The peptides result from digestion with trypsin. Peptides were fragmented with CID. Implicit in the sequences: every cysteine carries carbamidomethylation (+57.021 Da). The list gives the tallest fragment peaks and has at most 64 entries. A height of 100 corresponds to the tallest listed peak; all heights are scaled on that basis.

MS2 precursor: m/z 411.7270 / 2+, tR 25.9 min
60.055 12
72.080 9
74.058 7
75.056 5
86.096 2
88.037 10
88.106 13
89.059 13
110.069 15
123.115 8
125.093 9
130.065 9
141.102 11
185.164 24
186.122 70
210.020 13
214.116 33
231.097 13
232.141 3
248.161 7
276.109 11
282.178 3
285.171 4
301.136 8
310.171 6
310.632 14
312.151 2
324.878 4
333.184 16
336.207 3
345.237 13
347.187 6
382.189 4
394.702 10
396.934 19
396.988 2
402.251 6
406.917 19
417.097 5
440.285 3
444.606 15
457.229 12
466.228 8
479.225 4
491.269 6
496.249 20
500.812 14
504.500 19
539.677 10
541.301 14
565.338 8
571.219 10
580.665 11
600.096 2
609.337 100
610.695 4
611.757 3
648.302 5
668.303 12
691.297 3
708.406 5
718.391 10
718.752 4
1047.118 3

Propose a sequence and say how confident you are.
{"NVLYTGR": "confident, 99%"}

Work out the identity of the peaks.
232.14: y2 +GR | 333.18: y3 +T | 496.25: y4 +Y | 609.34: y5 +L | 708.41: y6 +V | 214.12: b2 +NV | 479.23: y4-NH3 | 310.17: b3-NH3 | 186.12: a2 | 72.08: V immonium | 86.10: L/I immonium

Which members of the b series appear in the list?
b2.

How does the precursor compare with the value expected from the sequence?
The calculated m/z is 411.7271, so the error is -0.1 ppm.